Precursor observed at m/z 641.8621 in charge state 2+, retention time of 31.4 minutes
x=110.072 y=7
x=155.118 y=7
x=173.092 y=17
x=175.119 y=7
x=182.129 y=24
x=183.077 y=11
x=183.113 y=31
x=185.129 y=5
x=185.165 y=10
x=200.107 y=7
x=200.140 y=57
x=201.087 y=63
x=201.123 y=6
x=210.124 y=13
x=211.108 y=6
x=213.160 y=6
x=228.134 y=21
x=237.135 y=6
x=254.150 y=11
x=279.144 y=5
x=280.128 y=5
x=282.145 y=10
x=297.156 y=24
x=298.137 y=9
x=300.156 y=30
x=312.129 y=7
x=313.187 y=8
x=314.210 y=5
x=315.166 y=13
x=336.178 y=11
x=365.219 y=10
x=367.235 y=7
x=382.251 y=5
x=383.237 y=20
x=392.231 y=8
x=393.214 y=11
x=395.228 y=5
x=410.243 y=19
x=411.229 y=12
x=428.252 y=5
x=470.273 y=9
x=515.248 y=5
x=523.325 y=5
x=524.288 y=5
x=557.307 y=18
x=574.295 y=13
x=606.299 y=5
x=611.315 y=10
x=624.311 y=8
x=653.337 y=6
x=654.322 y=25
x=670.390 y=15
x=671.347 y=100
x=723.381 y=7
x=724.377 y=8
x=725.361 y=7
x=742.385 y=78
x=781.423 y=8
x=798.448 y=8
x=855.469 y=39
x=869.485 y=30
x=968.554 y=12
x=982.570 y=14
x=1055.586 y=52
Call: QVSLIAPPQSSR
Probability: 99%
Precursor error: +4.3 ppm
Matched intensity: 57%
Bonds covered: 7 of 11
Observed mass: 1281.710 Da
What each peak is: {"y1": 175.119, "SL-H2O internal": 183.113, "IA internal": 185.129, "a2": 200.140, "SL internal": 201.123, "b2-H2O": 210.124, "b2-NH3": 211.108, "b2": 228.134, "b3-H2O": 297.156, "b3-NH3": 298.137, "SLI internal": 314.210, "b3": 315.166, "y6 2+": 336.178, "b4-H2O": 410.243, "b4-NH3": 411.229, "b4": 428.252, "b5-H2O": 523.325, "y5": 574.295, "y6-H2O": 653.337, "y6-NH3": 654.322, "y6": 671.347, "y7-H2O": 724.377, "y7-NH3": 725.361, "y7": 742.385, "y8": 855.469, "y9": 968.554, "y10": 1055.586}

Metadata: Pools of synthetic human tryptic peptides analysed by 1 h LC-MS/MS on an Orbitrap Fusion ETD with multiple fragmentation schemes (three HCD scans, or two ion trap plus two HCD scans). Conditions of this sample: run type: standard. Method used for fragmentation: HCD. The peptides are synthetic standards.